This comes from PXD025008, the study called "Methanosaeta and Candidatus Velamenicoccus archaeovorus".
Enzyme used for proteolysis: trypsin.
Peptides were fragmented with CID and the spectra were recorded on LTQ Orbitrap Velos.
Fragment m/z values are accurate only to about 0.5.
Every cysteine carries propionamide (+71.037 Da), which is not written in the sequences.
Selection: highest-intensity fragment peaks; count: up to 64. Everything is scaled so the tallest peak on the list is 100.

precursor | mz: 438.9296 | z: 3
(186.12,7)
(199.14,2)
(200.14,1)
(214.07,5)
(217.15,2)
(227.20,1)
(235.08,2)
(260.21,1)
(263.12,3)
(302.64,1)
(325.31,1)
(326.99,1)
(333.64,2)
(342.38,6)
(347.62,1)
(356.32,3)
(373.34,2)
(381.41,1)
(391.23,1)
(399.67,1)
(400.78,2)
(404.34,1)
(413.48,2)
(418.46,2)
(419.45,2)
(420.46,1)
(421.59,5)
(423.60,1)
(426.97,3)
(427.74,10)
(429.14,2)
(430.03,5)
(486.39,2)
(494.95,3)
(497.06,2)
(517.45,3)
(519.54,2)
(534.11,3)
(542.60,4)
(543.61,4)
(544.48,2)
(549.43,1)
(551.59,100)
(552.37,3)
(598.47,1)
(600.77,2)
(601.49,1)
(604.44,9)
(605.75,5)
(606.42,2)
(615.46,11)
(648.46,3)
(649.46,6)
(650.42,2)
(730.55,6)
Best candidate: NVIRDISATVVK - very high, 99%
Modifications: none | Calculated mass: 1313.7667 Da | Precursor mass error: +0.2 ppm
Ion assignments: a2 at 186.12, b2 at 214.07, b6(2+) at 356.32, y9(2+) at 494.95, y5 at 517.45, y10(2+) at 551.59, y6 at 604.44